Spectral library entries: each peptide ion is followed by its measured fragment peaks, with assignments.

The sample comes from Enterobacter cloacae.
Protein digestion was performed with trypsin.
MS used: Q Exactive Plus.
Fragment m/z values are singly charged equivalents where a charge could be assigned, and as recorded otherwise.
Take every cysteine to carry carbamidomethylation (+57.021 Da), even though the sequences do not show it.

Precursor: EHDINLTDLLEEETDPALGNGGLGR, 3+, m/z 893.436
911.51,1000 [y10] 630.33,328 [y7] 1051.51,289 [b9] 938.42,231 [b8] 1164.59,169 [b10] 1026.54,157 [y11] 743.42,156 [y8] 1127.58,150 [y12]
1293.63,91 [b11] 722.35,90 [b6] 920.41,85 [b8-H2O] 1786.95,79 814.46,78 [y9] 1033.49,78 [b9-H2O] 1256.62,73 [y13] 1385.67,68 [y14]
259.09,56 [int(EE)] 1767.80,53 [b15] 1422.68,52 [b12] 704.34,50 [b6-H2O] 1514.71,50 [y15] 573.31,49 [y6] 459.27,47 [y5] 823.39,45 [b7]
609.26,43 [b5] 241.08,42 [int(EE-H2O)] 1146.58,41 [b10-H2O] 805.38,38 [b7-H2O] 243.13,33 [int(LE)] 591.25,32 [b5-H2O] 232.14,31 [y2] 495.22,31 [b4]
1275.62,30 [b11-H2O] 382.14,29 [b3] 267.11,27 [b2] 1103.52,25 987.49,25 1023.51,25 [a9] 1367.65,24 [y14-H2O] 613.31,24
213.09,23 [int(DP)] 1551.72,23 [b13] 1118.57,22 1749.79,22 [b15-H2O] 1005.49,21 1009.52,21 787.37,21 388.14,19 [int(EEE)]
217.08,19 [int(TD)] 477.21,18 [b4-H2O] 1496.71,18 777.36,18 284.12,18 [int(DPA)] 694.35,17 [a6] 215.14,17 [int(LT)] 370.13,17 [int(EEE-H2O)]
199.18,16 [int(LL-CO)] 372.18,15 [int(LEE)] 402.25,15 [y4] 282.18,15 [int(PAL)] 231.10,15 [int(ET)] 345.22,14 [y3] 364.13,14 [b3-H2O] 227.18,14 [int(LL)]
Confidence: 0.99

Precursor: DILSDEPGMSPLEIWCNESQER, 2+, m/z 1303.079
1932.86,1000 [y16] 1560.72,665 [y12] 1108.45,447 [y8] 1647.75,408 [y13] 1221.53,214 [y9] 922.37,182 [y7] 1350.58,121 [y10] 1915.85,104 [y16-NH3]
229.11,86 762.34,81 [y6] 519.25,78 [y4] 1835.81,63 [y15] 342.20,59 [b3] 201.12,58 712.33,58 373.15,54 [int(PGMS)]
1778.79,54 [y14] 673.31,51 [b6] 1045.45,51 [b10] 825.42,48 1543.71,41 2263.95,40 [y19] 2863.51,39 2061.90,39 [y17]
560.22,36 445.19,36 [int(LSDE)] 648.30,34 [y5] 968.43,31 1935.83,31 2176.93,31 [y18] 655.29,28 [b6-H2O] 827.38,27 [b8]
355.14,26 316.15,26 [int(LSD)] 1629.73,25 [y13-H2O] 432.22,23 [y3] 694.32,23 1463.66,23 [y11] 429.24,22 [b4] 304.16,22 [y2]
332.11,22 [int(SDE)] 298.14,22 [int(LSD-H2O)] 447.14,19 544.26,19 [b5] 583.29,19 [int(PGMSPL)] 526.25,19 [b5-H2O] 1027.45,18 [b10-H2O] 645.31,18 [a6]
1091.42,16 [y8-NH3] 957.93,16 [y16-H2O^2+] 542.21,16 1837.83,16 340.19,15 [int(PLE)] 245.07,15 809.37,15 [b8-H2O] 286.12,14
628.28,13 1011.50,13 484.18,12 1497.73,12 [b14] 1332.57,12 [y10-H2O] 2044.88,12 [y17-NH3] 1650.73,11 940.42,11 [b9-H2O]
Confidence: 0.99

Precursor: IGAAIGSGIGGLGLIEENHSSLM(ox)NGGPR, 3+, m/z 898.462
2268.11,1000 [y23] 1953.95,641 [y19] 2099.12,554 2204.11,535 [y23-CH4SO] 313.19,521 [b4] 2211.10,328 [y22] 1726.82,313 [y16] 285.19,300 [a4]
2124.05,292 [y21] 242.15,285 [b3] 1889.95,229 [y19-CH4SO] 2169.13,225 1125.55,222 [y23-H2O^2+] 2295.24,213 2380.20,206 1252.66,196
819.34,180 1896.93,163 [y18] 1071.50,161 [y10] 2195.10,159 2035.12,155 934.45,153 [y9] 398.28,138 [a5] 1662.83,136 [y16-CH4SO]
2147.09,129 [y22-CH4SO] 2067.03,124 [y20] 1556.72,121 [y14] 2383.18,116 2060.06,110 [y21-CH4SO] 870.45,108 437.15,107 200.10,105 [int(GAA)]
2187.09,102 2002.03,102 847.41,97 [y8] 2317.19,96 [y24-CH4SO] 2232.22,96 185.13,93 [int(AI)] 1443.63,88 [y13] 1936.94,87
426.27,87 [b5] 1492.72,87 [y14-CH4SO] 381.25,86 197.13,84 1185.55,83 [y11] 1121.55,75 [y11-CH4SO] 1012.53,74 257.13,74
326.11,73 268.17,72 1379.62,71 1054.53,69 1046.51,69 544.24,65 1314.60,62 1251.64,62
1065.54,58 2177.07,57 370.21,57 441.25,55 790.39,54 1007.51,53 [y10-CH4SO] 1250.59,52 [y12-CH4SO] 625.26,51
Confidence: 0.99

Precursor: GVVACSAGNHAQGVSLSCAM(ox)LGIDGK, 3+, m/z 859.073
1161.54,1000 1125.50,951 978.42,841 646.31,632 1033.49,554 905.44,541 256.17,508 [b3] 907.39,499
705.32,488 1267.60,426 [y12] 1067.49,414 [y10] 1290.55,329 1272.56,326 1003.49,324 [y10-CH4SO] 489.27,309 [y5] 747.35,276
1144.53,275 2088.98,269 [y21] 980.45,264 1161.03,240 319.16,236 [y3] 961.39,234 1152.52,215 [b12] 1203.60,214 [y12-CH4SO]
2185.02,204 [y22-CH4SO] 539.29,199 204.13,198 [y2] 818.40,192 503.26,184 602.35,184 [y6] 1475.71,182 916.46,172 [y9-CH4SO]
820.43,172 [y8] 1053.45,161 428.14,160 749.39,152 [y7] 1209.55,146 [b13] 446.15,145 211.14,145 327.20,145 [b4]
1128.52,140 288.08,139 1016.47,139 982.43,129 1423.69,128 [y14] 426.20,127 2024.99,121 [y21-CH4SO] 1308.61,119 [b14]
954.40,116 1373.66,116 557.30,114 1274.62,112 1541.76,109 215.14,105 1116.52,105 618.29,102
575.21,102 303.18,101 1129.04,98 [b23^2+] 1334.62,96 1025.47,96 270.18,91 [int(VVA)] 1069.48,91 202.08,89
Confidence: 0.99